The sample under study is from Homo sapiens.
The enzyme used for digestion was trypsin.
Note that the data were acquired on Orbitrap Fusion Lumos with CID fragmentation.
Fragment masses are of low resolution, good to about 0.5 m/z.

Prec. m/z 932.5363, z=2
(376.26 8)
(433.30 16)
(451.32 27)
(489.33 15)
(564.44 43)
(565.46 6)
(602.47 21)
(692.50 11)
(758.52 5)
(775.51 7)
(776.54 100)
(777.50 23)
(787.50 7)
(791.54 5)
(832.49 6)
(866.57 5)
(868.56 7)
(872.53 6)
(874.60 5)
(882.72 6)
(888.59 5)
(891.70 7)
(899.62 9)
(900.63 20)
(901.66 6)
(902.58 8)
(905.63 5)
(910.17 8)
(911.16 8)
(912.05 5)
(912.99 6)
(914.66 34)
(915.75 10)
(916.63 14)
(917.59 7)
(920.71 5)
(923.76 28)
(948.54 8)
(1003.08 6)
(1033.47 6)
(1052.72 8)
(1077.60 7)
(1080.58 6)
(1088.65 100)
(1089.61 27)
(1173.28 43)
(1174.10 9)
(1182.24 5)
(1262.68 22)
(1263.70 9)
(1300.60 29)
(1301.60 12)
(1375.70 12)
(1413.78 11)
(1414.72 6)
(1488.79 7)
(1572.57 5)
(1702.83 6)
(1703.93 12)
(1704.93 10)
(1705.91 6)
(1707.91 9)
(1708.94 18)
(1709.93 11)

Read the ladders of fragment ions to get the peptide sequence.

From precursor m/z 932.5363 and charge 2+, the neutral mass comes to 1863.058 Da.

y ions in order from the C-terminus, measured from water plus a proton (19.018):
y1 451.32: +432.30 = K(+304.21)
y2 564.44: +113.12 = L/I
y4 776.54: +212.10 = possibly D + P, or L/I + V (order not shown)
y5 891.70: +115.16 = D
y6 948.54: +56.84 = G
y7 1077.60: +129.06 = E
y9 1262.68: +185.08 = possibly A + N, or G + Q (order not shown)
y10 1375.70: +113.02 = L/I
y11 1488.79: +113.09 = L/I
From the final y ion to the full peptide (MH+): 375.28 = A with the terminal +304.21

b ladder as read from the N-terminus, with a proton (1.007) as the base:
b1 376.26: +375.25 = A with the terminal +304.21
b2 489.33: +113.07 = L/I
b3 602.47: +113.14 = L/I
b5 787.50: +185.03 = possibly A + N, or G + Q (order not shown)
b6 916.63: +129.13 = E
b8 1088.65: +172.02 = possibly A + T, or D + G (order not shown)
b10 1300.60: +211.95 = possibly D + P, or L/I + V (order not shown)
b11 1413.78: +113.18 = L/I
From the end of the b ladder to the whole peptide (MH+, less water): 432.27 = K(+304.21)

Combined: [TMTpro]-ALL[185.03 Da]EGD[211.95 Da]LK[TMTpro]. These steps give only the mass of each gap. L stands for leucine or isoleucine, which have the same mass.

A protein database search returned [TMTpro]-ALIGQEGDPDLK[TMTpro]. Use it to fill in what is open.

- GQ: calculated 185.080, observed 185.03
- PD: calculated 212.080, observed 211.95
Whole peptide: calculated 1863.060 Da, measured 1863.058.

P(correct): 99%
Peak identities: 1088.65 b8, 776.54 y4, 564.44 y2, 1300.60 b10, 923.76 precursor-H2O++, 451.32 y1, 1089.61 b8 13C, 777.50 y4 13C, 1262.68 y9, 602.47 b3, 433.30 y1-H2O, 489.33 b2, 916.63 b6, 1375.70 y10, 1301.60 b10 13C, 1413.78 b11, 899.62 b6-NH3, 1263.70 y9 13C, 376.26 b1, 948.54 y6, 1488.79 y11, 917.59 b6 13C, 787.50 b5, 891.70 y5, 1077.60 y7, 565.46 y2 13C, 1414.72 b11 13C, 758.52 y4-H2O, 888.59 a6, 874.60 y5-NH3